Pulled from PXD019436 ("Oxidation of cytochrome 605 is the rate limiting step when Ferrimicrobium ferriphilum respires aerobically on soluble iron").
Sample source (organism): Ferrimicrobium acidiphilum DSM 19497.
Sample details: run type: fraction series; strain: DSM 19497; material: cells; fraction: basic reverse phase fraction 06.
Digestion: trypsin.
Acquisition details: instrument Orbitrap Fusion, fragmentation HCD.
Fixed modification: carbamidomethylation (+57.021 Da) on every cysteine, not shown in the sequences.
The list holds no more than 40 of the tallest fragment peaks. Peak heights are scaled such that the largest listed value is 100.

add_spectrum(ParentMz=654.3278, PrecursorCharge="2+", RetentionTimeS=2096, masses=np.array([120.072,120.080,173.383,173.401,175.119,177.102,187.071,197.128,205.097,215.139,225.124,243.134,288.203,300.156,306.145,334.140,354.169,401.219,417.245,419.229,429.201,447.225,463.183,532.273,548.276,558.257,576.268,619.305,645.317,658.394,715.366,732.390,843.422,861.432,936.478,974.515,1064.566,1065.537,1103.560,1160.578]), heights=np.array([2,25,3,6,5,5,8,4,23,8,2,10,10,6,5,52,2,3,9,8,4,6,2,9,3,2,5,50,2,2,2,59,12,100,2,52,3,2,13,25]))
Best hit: FGEIELSDQ[Deamidated]LR (very high, 99%)
PTMs: deamidation on Q9
Monoisotopic mass: 1306.6405 Da
Error: +0.4 ppm
Share of listed intensity explained: 94%
Bond coverage: 10 of 10
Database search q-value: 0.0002
From protein: Prolyl tripeptidyl peptidase (ptpA2, A0A0D8FVB9)
Species: Ferrimicrobium acidiphilum
Precursor neutral mass: 1306.641 Da
Stretches of unproven order: none
Fragment ions:
* 861.43 = y7
* 732.39 = y6
* 974.52 = y8
* 334.14 = b3
* 619.31 = y5
* 120.08 = imm F
* 1160.58 = y10
* 205.10 = b2
* 1103.56 = y9
* 843.42 = y7-18
* 243.13 = int(EI)
* 288.20 = y2
* 417.25 = y3
* 532.27 = y4
* 187.07 = int(GE)
* 419.23 = a4
* 215.14 = int(EI-28)
* 300.16 = int(GEI)
* 447.23 = b4
* 576.27 = b5
* 177.10 = a2
* 306.15 = a3
* 175.12 = y1
* 429.20 = int(GEIE)
* 548.28 = a5
* 645.32 = prec-18^2
* 225.12 = int(EI-18)
* 558.26 = b5-18
* 715.37 = y6-17